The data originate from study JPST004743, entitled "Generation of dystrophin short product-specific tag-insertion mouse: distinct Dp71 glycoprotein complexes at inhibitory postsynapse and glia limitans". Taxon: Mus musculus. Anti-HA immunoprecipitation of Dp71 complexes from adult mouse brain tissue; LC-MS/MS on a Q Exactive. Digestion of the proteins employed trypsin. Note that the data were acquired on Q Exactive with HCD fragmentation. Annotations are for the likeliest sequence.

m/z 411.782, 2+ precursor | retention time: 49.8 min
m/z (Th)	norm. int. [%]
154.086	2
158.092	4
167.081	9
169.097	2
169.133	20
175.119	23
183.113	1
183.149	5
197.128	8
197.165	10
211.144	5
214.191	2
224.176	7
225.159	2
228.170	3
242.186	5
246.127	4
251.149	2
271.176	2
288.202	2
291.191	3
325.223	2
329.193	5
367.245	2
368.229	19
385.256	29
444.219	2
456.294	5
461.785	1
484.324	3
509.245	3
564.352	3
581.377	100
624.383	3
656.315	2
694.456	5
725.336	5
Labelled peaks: {"175.119": "y1", "288.202": "y2", "385.256": "y3", "484.324": "y4", "581.377": "y5", "291.191": "y5++", "694.456": "y6", "242.186": "b2", "158.092": "y1-NH3", "271.176": "y2-NH3", "367.245": "y3-H2O", "368.229": "y3-NH3", "564.352": "y5-NH3", "224.176": "b2-H2O", "225.159": "b2-NH3", "211.144": "b4-NH3++", "214.191": "a2", "169.133": "int. PV-CO", "197.128": "int. PV"}
Ranked matches:
* KIPVPLR, confident, 99%
Modifications: none
Intensity explained: 78%
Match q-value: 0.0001
Taxon: Mus musculus
Order taken from the database: none